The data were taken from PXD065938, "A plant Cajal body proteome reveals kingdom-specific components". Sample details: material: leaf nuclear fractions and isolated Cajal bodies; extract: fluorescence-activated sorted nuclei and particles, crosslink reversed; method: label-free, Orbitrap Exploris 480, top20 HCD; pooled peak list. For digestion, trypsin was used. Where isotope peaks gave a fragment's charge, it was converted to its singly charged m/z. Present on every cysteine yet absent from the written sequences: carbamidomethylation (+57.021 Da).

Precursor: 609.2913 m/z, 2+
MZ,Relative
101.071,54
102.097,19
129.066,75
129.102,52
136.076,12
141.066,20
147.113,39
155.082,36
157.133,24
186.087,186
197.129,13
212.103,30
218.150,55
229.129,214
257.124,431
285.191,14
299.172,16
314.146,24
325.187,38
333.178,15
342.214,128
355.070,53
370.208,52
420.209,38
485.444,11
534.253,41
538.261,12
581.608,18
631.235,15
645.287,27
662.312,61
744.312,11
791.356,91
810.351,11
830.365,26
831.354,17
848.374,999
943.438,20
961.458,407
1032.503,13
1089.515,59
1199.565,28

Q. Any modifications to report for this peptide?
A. No, nothing to report.

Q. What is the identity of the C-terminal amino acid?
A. Lysine [K].

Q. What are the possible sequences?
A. GAGAIGEQNSDAK
Reliability: 99%

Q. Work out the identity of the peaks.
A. [(101.071, "a2"), (129.066, "b2"), (129.102, "y1-H2O"), (147.113, "y1"), (186.087, "b3"), (218.150, "y2"), (229.129, "a4"), (257.124, "b4"), (299.172, "internal-GAIG"), (333.178, "y3"), (342.214, "a5"), (370.208, "b5"), (420.209, "y4"), (534.253, "y5"), (538.261, "b7-H2O"), (645.287, "y6-NH3"), (662.312, "y6"), (791.356, "y7"), (830.365, "y8-H2O"), (831.354, "y8-NH3"), (848.374, "y8"), (943.438, "y9-H2O"), (961.458, "y9"), (1032.503, "y10"), (1089.515, "y11")]